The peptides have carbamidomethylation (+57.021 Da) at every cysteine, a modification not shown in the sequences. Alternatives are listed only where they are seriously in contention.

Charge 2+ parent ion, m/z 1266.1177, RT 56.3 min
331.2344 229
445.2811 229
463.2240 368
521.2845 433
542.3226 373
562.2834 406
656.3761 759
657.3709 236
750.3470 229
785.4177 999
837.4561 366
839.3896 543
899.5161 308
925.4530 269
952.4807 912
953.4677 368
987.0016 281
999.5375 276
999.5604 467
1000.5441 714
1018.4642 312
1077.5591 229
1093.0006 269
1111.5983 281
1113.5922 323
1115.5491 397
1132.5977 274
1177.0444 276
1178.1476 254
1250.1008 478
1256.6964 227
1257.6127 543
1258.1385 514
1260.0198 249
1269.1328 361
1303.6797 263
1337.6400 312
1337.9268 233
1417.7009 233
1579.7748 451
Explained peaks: 331.2344 y_3 | 445.2811 y_4 | 542.3226 y_5 | 656.3761 y_6 | 785.4177 y_7 | 999.5375 y_9 | 1579.7748 y_14 | 1077.5591 y_19^2 | 562.2834 b_5 | 839.3896 b_7 | 952.4807 b_8 | 1115.5491 b_9 | 1257.6127 precursor-NH3^2 | 463.2240 int. YDAL
Putative IDs:
1. VYDALNYLYNSSETIENPNLAK, probability 0.99
PTMs: none | Chemical formula: C113H171N27O39 | Theoretical neutral mass: 2530.2227 Da | Mass error: -0.8 ppm | Protein match: Serine/threonine-protein kinase PknD (NEF87_001219, A0ABY6HN43) | Location: 477-498 | Organism: Candidatus Lokiarchaeum | Neutral mass: 2530.221 Da

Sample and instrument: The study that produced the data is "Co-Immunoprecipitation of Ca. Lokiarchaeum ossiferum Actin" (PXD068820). The origin of the sample is Candidatus Lokiarchaeum ossiferum. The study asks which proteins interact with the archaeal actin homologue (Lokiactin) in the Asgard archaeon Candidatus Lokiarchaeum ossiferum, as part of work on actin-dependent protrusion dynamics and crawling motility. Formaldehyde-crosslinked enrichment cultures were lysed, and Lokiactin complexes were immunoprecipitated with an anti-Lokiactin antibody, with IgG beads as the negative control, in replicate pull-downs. Conditions of this sample: material: formaldehyde-crosslinked cell lysate; treatment: anti-Lokiactin antibody pull-down; extract: immunoprecipitation, on-bead digest. Peptides were produced with trypsin as the protease. Data acquired on timsTOF HT.